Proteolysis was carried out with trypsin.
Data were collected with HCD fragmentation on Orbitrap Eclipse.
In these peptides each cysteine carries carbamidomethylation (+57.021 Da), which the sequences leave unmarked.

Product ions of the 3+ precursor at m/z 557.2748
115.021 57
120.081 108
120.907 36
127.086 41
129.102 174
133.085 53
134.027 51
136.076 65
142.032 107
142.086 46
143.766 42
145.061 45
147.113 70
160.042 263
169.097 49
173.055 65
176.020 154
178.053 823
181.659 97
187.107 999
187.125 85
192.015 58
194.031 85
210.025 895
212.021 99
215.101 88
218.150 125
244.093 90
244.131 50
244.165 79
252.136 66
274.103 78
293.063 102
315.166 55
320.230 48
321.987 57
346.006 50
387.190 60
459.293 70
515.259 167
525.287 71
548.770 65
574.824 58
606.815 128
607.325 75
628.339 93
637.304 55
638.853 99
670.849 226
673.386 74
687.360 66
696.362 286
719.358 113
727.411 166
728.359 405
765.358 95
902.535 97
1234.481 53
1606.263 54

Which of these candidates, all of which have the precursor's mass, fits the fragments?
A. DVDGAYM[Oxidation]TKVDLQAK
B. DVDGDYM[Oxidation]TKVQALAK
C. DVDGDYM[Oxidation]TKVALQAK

A fits best.

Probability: 99%
Fragment assignments: 129.10 is y1-H2O; 136.08 is Y immonium; 147.11 is y1; 187.11 is a2; 215.10 is b2; 218.15 is y2; 244.09 is int. DGA; 459.29 is y4; 525.29 is y9^2; 606.82 is y10^2; 670.85 is y12^2; 673.39 is y6; 696.36 is y13-CH4SO^2; 719.36 is y13-H2O^2; 728.36 is y13^2; 902.54 is y8